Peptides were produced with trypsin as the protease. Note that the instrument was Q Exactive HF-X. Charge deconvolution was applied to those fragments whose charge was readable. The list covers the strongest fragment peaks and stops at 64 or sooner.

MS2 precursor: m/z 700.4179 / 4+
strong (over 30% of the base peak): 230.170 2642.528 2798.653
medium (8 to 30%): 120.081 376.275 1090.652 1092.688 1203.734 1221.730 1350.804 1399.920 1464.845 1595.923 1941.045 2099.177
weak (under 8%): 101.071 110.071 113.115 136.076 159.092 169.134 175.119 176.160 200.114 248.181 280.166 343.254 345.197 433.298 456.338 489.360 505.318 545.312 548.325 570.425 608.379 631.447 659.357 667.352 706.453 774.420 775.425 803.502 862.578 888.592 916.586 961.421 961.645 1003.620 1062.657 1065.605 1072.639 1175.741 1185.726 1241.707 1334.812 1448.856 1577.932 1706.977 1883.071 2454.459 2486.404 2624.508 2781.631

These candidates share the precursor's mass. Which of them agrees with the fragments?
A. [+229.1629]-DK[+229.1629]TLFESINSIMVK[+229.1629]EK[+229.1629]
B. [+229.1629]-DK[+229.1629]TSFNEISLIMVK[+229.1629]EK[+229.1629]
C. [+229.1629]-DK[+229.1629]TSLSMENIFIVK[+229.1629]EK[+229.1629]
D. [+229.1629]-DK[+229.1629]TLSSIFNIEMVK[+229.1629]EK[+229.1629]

Best fit: D
Ion matches (b and y): 11 for A, 9 for B, 9 for C and 21 for D.

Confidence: high
Fragment matches: 120.081 (immonium F), 230.170 (intact tag), 345.197 (b1), 376.275 (y1), 505.318 (y2), 803.502 (b3), 862.578 (y3), 888.592 (a4), 916.586 (b4), 961.645 (y4), 1003.620 (b5), 1062.657 (a6), 1072.639 (b6-H2O), 1090.652 (b6), 1092.688 (y5), 1175.741 (a7), 1185.726 (b7-H2O), 1203.734 (b7), 1221.730 (y6), 1334.812 (y7), 1350.804 (b8), 1448.856 (y8), 1464.845 (b9), 1577.932 (b10), 1595.923 (y9), 1706.977 (b11), 1883.071 (y12), 2454.459 (y15), 2798.653 (precursor)